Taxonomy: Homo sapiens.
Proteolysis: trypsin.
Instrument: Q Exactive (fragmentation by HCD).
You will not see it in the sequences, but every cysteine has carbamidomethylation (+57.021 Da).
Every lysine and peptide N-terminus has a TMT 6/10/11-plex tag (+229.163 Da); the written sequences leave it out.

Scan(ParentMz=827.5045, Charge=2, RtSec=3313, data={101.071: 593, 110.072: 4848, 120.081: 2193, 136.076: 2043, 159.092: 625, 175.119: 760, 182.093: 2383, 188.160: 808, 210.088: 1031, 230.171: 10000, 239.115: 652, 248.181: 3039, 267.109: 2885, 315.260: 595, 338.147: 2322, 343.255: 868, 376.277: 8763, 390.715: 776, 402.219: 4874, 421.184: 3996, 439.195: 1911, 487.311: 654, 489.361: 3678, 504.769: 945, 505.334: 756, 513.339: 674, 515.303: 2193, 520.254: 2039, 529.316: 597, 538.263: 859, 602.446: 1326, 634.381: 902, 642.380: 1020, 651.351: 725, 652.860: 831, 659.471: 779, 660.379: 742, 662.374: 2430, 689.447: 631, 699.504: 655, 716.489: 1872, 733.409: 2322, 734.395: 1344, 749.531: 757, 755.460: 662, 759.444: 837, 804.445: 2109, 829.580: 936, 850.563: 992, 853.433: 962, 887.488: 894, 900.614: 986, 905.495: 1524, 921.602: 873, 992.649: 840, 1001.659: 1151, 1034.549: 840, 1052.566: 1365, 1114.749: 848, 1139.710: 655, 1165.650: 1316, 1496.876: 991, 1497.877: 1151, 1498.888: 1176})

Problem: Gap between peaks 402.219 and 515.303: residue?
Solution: The match is leucine or isoleucine (L/I): gap 113.084, residue mass 113.084.

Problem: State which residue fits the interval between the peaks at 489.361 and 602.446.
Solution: For a gap of 113.085, the match is leucine or isoleucine (L/I), with residue mass 113.084.

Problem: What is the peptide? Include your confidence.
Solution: GDLFAATFLIK, 99%

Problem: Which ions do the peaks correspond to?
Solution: 376.277 y1+ | 489.361 y2+ | 602.446 y3+ | 850.563 y5+ | 921.602 y6+ | 1139.710 y8+ | 402.219 b2+ | 515.303 b3+ | 662.374 b4+ | 733.409 b5+ | 804.445 b6+ | 905.495 b7+ | 1052.566 b8+ | 1165.650 b9+ | 887.488 b7-H2O+ | 1034.549 b8-H2O+ | 487.311 a3+ | 634.381 a4+ | 120.081 immonium F | 230.171 whole tag

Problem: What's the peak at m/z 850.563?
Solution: That's y5+ at m/z 850.563, in other words the last 5 residues (TFLIK), charge 1+.